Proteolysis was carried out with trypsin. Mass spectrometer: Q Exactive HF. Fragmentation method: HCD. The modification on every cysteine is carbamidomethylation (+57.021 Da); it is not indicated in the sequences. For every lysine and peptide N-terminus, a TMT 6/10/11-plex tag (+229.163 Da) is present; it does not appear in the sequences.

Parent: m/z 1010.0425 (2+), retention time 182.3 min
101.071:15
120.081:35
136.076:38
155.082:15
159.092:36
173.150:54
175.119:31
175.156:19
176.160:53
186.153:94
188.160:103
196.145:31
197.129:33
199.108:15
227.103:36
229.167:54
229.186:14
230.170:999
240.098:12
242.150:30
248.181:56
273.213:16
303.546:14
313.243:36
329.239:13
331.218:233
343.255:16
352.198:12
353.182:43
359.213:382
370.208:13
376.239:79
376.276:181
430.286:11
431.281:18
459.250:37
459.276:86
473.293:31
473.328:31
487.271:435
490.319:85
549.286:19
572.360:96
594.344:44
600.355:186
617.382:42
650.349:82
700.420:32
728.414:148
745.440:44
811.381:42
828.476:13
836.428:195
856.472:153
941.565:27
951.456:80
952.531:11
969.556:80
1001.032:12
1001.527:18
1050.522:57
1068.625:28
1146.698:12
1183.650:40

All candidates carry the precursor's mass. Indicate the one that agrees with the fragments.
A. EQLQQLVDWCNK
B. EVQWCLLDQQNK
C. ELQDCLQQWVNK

EQLQQLVDWCNK, labeled A.

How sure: secure, 99%
Assignments:
ion	m/z
immonium Q	101.071
immonium W	159.092
cleaved tag	230.170
QL internal	242.150
a1	331.218
b1	359.213
QLQ internal	370.208
y1	376.276
a2	459.276
y2-17	473.293
b2	487.271
y2	490.319
a3	572.360
b3	600.355
y3	650.349
a4	700.420
b4	728.414
a5	828.476
y4	836.428
b5	856.472
a6	941.565
y5	951.456
b6-17	952.531
b6	969.556
precursor-18^2	1001.032
precursor-17^2	1001.527
y6	1050.522
b7	1068.625
b8	1183.650